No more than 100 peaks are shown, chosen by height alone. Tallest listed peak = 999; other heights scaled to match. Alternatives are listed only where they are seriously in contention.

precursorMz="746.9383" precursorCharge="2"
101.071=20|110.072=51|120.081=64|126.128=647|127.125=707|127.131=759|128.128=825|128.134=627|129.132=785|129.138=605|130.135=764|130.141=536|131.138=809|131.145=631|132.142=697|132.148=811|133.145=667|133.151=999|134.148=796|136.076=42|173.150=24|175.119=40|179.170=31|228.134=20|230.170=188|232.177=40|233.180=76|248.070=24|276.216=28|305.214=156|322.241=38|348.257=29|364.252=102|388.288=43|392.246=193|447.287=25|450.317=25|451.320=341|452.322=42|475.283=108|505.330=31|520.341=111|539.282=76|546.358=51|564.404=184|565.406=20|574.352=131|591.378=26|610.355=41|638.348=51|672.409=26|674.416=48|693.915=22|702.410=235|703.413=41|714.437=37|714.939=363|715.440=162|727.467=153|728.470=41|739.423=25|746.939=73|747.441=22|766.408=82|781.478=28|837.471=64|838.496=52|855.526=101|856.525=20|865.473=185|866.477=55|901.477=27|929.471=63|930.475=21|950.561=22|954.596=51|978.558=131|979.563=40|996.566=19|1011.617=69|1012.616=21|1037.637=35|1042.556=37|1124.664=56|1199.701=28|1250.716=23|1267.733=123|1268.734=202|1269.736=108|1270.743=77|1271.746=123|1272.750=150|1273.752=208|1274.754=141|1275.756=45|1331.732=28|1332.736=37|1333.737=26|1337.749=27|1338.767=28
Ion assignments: immonium Q at 101.071; reporter at 126.128; reporter at 127.125; reporter at 127.131; reporter at 128.128; reporter at 128.134; reporter at 129.132; reporter at 129.138; reporter at 130.135; reporter at 130.141; reporter at 131.138; reporter at 131.145; reporter at 132.142; reporter at 132.148; reporter at 133.145; reporter at 133.151; reporter at 134.148; immonium Y at 136.076; intact tag at 305.214; a(1) at 364.252; b(1) at 392.246; y(1) at 451.320; y(1) isotope at 452.322; b(2)-CH4SO at 475.283; b(2) at 539.282; y(2) at 564.404; y(2) isotope at 565.406; b(3)-CH4SO at 574.352; a(3) at 610.355; b(3) at 638.348; b(4)-CH4SO at 702.410; b(4)-CH4SO isotope at 703.413; p-CH4SO²⁺ at 714.939; p-CH4SO²⁺ isotope at 715.440; y(3) at 727.467; y(3) isotope at 728.470; p²⁺ at 746.939; p²⁺ isotope at 747.441; b(4) at 766.408; y(4)-NH3 at 838.496; y(4) at 855.526; y(4) isotope at 856.525; b(5)-CH4SO at 865.473; b(5)-CH4SO isotope at 866.477; a(5) at 901.477; b(5) at 929.471; b(5) isotope at 930.475; y(5) at 954.596; b(6)-CH4SO at 978.558; b(6)-CH4SO isotope at 979.563; y(6)-CH4SO at 1037.637; b(6) at 1042.556
Proposed peptide: [TMTpro]-SM[Oxidation]VQYLK[TMTpro]
Match confidence: confident, 99%
Other contenders: n/a
Modified residues: a TMTpro tag on the N-terminus, oxidation on M2 and a TMTpro tag on K7
Error: +0.3 ppm
Matched intensity: 85%
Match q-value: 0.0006
Protein match: Isoamyl acetate-hydrolyzing esterase 1 homolog (IAH1, Q2TAA2)
Position in protein: 113-119
Taxon: Homo sapiens
Neutral mass: 1491.862 Da
Residues whose order the peaks leave open: none

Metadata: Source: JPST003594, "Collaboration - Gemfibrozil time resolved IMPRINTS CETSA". The sample material stems from Homo sapiens. The peptides result from digestion with trypsin. Fragmentation: HCD; instrument: Q Exactive.